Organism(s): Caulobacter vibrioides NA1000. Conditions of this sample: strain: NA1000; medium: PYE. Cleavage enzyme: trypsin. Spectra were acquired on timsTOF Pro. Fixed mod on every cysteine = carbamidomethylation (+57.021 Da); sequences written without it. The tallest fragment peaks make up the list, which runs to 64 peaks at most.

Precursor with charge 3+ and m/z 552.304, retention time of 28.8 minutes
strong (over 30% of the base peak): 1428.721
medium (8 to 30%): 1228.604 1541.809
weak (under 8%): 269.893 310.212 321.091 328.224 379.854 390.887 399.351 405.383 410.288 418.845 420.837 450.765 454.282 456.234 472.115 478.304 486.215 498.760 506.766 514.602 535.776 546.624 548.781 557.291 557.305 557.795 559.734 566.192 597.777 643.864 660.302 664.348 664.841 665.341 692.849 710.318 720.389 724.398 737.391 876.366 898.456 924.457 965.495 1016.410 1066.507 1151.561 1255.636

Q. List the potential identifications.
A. LITVDTPVRPAEGMR (confident)

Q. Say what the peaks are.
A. 310.212 (b3-H2O), 328.224 (b3), 506.766 (y9++), 514.602 (y14+++), 546.624 (precursor-NH3+++), 548.781 (y10-NH3++), 557.291 (y10++), 557.795 (y10++ iso1), 660.302 (y6), 664.348 (y12++), 898.456 (y8-NH3), 1228.604 (y11), 1428.721 (y13), 1541.809 (y14)